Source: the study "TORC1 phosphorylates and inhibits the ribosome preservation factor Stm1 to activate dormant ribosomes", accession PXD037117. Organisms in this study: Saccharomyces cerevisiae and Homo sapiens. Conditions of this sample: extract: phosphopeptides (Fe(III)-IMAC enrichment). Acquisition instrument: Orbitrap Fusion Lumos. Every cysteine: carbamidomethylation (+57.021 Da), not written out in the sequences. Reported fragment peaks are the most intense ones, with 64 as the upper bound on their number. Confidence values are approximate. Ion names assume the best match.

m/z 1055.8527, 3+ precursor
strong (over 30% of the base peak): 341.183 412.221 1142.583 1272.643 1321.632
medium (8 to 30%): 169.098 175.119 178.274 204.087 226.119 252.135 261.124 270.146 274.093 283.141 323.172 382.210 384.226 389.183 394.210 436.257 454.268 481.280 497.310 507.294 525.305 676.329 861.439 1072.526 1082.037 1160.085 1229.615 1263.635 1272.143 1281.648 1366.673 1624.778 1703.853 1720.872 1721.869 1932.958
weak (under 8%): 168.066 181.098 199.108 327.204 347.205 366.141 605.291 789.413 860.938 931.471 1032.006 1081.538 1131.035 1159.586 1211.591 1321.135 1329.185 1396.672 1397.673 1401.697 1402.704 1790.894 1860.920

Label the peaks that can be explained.
175.119 y1 +R, 347.205 y3 +AT, 605.291 y5 +EE, 676.329 y6 +A, 789.413 y7 +L, 1142.583 y10 +PQQ, 1229.615 y11 +S, 1366.673 y12 +H, 1720.872 y16, 860.938 y16²⁺, 1321.135 y25²⁺, 169.098 b2 +AP, 270.146 b3 +T, 341.183 b4 +A, 412.221 b5 +A, 525.305 b6 +L, 1703.853 y16-NH3, 1860.920 y18-H3PO4, 1032.006 y20-H3PO4²⁺, 1081.538 y21-H3PO4²⁺, 1159.586 y23-H3PO4²⁺, 252.135 b3-H2O, 323.172 b4-H2O, 394.210 b5-H2O, 507.294 b6-H2O, 1272.143 b26-H2O²⁺, 384.226 a5, 497.310 a6, 181.098 int. PT-H2O, 199.108 int. PT, 226.119 int. PQ, 283.141 int. PQG, 382.210 int. PQGV, 454.268 int. PTAAL, 481.280 int. PQGVV, 861.439 y16²⁺+i, 1082.037 y21-H3PO4²⁺+i, 1160.085 y23-H3PO4²⁺+i, 1721.869 y16+i

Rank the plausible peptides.
APTAALPQGVVMAAS[+79.9663]PGSLHSPQQLAEEATR
Assignment confidence: very strong